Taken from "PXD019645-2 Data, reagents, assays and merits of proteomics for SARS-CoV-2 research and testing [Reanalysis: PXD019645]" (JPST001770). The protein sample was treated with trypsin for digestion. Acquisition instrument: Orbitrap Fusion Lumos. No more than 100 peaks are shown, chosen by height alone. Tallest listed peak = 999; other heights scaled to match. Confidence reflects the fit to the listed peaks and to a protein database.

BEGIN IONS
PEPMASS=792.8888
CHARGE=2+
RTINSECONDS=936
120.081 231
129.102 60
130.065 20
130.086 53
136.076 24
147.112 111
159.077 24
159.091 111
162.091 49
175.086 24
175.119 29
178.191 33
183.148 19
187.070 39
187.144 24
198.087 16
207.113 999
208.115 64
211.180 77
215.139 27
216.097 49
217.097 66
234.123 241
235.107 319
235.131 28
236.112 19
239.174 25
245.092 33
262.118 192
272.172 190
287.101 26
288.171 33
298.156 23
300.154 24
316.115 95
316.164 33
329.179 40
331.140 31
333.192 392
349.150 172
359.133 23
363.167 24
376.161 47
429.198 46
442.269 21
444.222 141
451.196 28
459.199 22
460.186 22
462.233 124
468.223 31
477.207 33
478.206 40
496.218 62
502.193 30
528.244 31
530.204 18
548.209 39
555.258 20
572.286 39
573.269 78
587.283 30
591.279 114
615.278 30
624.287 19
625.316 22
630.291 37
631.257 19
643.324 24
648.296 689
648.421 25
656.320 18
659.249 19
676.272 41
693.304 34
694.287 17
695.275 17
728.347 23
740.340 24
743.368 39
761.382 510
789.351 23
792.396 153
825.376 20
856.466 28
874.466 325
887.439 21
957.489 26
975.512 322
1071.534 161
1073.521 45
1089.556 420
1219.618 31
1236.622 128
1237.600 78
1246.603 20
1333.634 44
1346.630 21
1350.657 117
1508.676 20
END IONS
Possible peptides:
#1 SFNFNTLLGEEWK, very strong
Modified residues: none
Formula: C74H105N17O22
Precursor error: +0.7 ppm
Cleavages seen: 11 of 12
Order not shown by the fragments: S1-F2
Annotated peaks:
- y1, 147.11
- y2, 333.19
- y3, 462.23
- y4, 591.28
- y5, 648.30
- y6, 761.38
- y7, 874.47
- y8, 975.51
- y9, 1089.56
- y10, 1236.62
- y11, 1350.66
- b2, 235.11
- b3, 349.15
- b4, 496.22
- y1-H2O, 129.10
- y1-NH3, 130.09
- y2-NH3, 316.16
- y3-H2O, 444.22
- y4-H2O, 573.27
- y5-H2O, 630.29
- y6-H2O, 743.37
- y11-NH3, 1333.63
- b2-H2O, 217.10
- b3-H2O, 331.14
- b4-H2O, 478.21
- b6-H2O, 693.30
- b6-NH3, 694.29
- a2, 207.11
- a4, 468.22
- int(GE-CO), 159.08
- int(GE), 187.07
- int(TL-CO), 187.14
- int(NT-H2O), 198.09
- int(TL), 215.14
- int(NT), 216.10
- int(FN-CO), 234.12
- int(FN), 262.12
- int(LGE), 300.15
- int(GEE), 316.12
- int(NTL), 329.18
- int(FNT), 363.17
- int(NFN), 376.16
- int(LGEE), 429.20
- int(NFNT), 477.21
- int(GEEW), 502.19
- imm. F, 120.08
- imm. W, 159.09
- a2 isotope, 208.12
- b2 isotope, 236.11